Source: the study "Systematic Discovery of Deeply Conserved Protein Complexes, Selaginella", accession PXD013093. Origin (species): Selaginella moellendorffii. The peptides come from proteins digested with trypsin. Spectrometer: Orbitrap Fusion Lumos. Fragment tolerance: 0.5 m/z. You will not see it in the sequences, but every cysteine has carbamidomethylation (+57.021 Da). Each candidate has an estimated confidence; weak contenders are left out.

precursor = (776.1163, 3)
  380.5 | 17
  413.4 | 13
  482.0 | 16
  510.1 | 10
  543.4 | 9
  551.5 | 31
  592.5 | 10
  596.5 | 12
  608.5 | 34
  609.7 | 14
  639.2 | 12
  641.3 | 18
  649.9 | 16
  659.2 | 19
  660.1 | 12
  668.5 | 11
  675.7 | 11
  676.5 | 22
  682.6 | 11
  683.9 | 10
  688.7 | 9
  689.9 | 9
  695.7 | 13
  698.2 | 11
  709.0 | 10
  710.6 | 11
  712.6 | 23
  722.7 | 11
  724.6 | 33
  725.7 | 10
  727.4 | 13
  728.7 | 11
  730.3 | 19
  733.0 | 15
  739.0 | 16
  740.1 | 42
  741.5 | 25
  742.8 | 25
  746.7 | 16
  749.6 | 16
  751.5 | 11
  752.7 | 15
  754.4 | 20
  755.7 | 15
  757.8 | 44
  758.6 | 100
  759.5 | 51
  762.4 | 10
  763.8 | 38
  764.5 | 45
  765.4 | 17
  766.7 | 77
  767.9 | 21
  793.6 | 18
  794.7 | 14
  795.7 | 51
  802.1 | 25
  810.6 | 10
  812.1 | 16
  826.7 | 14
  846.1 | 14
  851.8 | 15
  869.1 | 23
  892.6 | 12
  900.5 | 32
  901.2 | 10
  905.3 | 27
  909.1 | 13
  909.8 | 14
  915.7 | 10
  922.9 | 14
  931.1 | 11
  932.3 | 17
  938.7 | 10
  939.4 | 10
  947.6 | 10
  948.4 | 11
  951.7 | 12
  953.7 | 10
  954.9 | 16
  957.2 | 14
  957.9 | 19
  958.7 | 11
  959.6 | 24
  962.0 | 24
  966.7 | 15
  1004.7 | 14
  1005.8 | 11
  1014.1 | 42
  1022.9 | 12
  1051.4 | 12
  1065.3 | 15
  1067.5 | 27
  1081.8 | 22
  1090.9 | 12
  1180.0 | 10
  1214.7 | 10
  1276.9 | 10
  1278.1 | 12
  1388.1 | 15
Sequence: GILLLDVAPLTLGIETVGGVM[+15.9949]TK (fairly high)
Theoretical neutral mass: 2325.3229 Da; Precursor mass error: +1.8 ppm; Intensity explained: 19%; Neutral mass: 2325.327 Da
Fragment ions:
y5	551.5
y6	608.5
y15++	766.7
y17++	851.8
y18++	909.1
b7	724.6
b8	795.7
b9	892.6
b13	1276.9
b13++	639.2
b14++	695.7
b16++	810.6
b20++	966.7
b22++	1090.9
y6 isotope	609.7
b7 isotope	725.7